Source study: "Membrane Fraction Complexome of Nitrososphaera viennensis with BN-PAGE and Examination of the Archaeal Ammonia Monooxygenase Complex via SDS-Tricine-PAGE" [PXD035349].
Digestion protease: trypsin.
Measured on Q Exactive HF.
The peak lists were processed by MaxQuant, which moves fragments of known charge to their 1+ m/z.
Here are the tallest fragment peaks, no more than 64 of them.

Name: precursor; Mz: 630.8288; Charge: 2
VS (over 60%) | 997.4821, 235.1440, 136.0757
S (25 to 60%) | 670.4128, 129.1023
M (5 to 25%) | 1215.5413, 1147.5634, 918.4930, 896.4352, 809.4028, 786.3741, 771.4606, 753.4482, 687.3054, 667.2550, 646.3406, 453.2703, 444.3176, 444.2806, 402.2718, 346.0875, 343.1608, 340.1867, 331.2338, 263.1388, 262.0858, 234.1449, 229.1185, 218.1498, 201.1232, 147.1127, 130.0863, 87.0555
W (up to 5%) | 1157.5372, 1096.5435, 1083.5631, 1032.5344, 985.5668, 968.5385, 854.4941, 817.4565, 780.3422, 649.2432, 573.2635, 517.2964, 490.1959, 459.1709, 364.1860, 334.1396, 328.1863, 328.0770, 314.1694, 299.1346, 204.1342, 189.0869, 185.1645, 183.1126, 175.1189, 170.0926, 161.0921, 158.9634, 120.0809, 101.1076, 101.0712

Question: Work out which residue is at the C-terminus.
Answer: It is lysine (K).

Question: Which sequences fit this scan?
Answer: LDNM[+15.9949]TPELLAK
Confidence: almost certain, 99%

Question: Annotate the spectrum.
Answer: 670.4128: y6 | 129.1023: y1-H2O | 771.4606: y7 | 218.1498: y2 | 147.1127: y1 | 331.2338: y3 | 201.1232: a2 | 229.1185: b2 | 753.4482: y7-H2O | 1147.5634: y10 | 343.1608: b3 | 130.0863: y1-NH3 | 340.1867: internal-PEL | 918.4930: y8 | 444.3176: y4 | 453.2703: internal-PELL | 87.0555: N immonium | 1032.5344: y9 | 1096.5435: b10-H2O | 968.5385: y9-CH4SO | 1083.5631: y10-CH4SO | 854.4941: y8-CH4SO | 490.1959: b4 | 101.1076: K immonium

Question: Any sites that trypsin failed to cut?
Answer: No site was missed.

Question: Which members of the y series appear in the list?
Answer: y1, y2, y3, y4, y6, y7, y8, y9 and y10.